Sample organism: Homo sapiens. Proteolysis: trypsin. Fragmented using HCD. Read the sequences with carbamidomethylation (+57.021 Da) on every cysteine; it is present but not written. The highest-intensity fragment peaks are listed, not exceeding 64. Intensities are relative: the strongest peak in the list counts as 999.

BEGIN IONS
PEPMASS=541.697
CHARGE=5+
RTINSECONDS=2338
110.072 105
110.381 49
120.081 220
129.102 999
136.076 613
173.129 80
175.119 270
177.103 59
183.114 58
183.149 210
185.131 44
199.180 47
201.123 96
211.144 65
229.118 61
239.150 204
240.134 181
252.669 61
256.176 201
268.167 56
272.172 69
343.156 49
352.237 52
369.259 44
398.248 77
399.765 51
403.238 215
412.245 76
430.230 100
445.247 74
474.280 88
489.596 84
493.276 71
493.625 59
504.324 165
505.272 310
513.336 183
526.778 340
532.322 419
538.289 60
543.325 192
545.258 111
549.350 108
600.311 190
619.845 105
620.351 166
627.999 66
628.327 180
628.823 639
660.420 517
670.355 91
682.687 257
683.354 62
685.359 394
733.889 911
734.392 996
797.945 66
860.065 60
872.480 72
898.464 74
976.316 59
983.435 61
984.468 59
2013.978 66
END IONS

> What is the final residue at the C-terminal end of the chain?
Arginine (R).

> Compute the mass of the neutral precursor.
With 1.00728 as the proton mass, (m/z − 1.00728) × 5 = 2703.449 Da.

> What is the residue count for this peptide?
The peptide is 23 residues long.

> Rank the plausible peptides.
VRLYKYGTEKPLGFYIRDGSSVR (99%)

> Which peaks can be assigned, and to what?
175.119	y1 +R
505.272	y5
445.247	y8 2+ +IRD
526.778	y9 2+ +Y
600.311	y10 2+ +F
628.823	y11 2+ +G
685.359	y12 2+ +L
733.889	y13 2+ +P
489.596	y13 3+
797.945	y14 2+ +K
627.999	y17 3+ +GTE
256.176	b2 +VR
369.259	b3 +L
185.131	b3 2+
532.322	b4 +Y
660.420	b5 +K
412.245	b6 2+ +Y
619.845	b10 2+
239.150	b2-NH3
352.237	b3-NH3
403.238	b6-H2O 2+
538.289	parent-NH3 5+
183.149	internal-PL-CO
211.144	internal-PL
268.167	internal-PLG
120.081	F immonium
136.076	Y immonium
734.392	y13 2+ isotope

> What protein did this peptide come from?
Partitioning defective 6 homolog beta (PARD6B, Q9BYG5), residues 158 to 180.

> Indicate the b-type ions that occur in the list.
b2, b3, b4, b5, b6 and b10.

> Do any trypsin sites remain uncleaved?
The missed-cleavage count is 3, with no cut after R2, K5 and R17.